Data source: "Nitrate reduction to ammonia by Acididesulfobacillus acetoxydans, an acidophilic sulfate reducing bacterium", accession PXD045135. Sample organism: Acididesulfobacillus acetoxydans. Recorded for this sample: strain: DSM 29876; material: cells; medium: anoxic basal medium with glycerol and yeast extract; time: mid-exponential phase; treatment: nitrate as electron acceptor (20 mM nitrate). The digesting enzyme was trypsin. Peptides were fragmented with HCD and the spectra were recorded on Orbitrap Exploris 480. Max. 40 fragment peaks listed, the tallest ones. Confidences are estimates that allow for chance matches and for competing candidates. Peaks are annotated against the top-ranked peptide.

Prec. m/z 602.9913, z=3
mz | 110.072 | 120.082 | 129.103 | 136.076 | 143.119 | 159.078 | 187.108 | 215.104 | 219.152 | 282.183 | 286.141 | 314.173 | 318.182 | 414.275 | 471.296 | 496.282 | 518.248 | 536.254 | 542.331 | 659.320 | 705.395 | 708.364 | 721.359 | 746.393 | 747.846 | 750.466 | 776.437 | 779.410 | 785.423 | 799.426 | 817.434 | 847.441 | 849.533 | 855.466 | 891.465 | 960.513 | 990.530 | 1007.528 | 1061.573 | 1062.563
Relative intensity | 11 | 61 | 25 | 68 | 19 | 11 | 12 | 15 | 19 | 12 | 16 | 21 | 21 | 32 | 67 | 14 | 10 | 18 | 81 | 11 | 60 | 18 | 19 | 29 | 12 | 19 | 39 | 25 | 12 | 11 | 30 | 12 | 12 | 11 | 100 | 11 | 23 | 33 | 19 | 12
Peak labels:
- 891.465: y9
- 542.331: y6
- 136.076: immonium Y
- 471.296: y5
- 120.082: immonium F
- 705.395: y7
- 776.437: y8
- 414.275: y4
- 817.434: b8
- 746.393: b7
- 129.103: y1-18
- 990.530: y10
- 318.182: b3
- 1061.573: y11
- 536.254: b5
- 286.141: int(AVD)
- 215.104: int(VD)
- 496.282: int(PLAVD)
- 282.183: int(PLA)
- 187.108: int(VD-28)
- 799.426: b8-18
- 518.248: b5-18
Potential peptides:
* FGLMSPLAVDAYAGPGLK 99%
Mass error: +7.5 ppm; Explained intensity: 73%; Bond coverage: 10 of 17; Protein's organism: Acididesulfobacillus acetoxydans; Observed mass: 1805.952 Da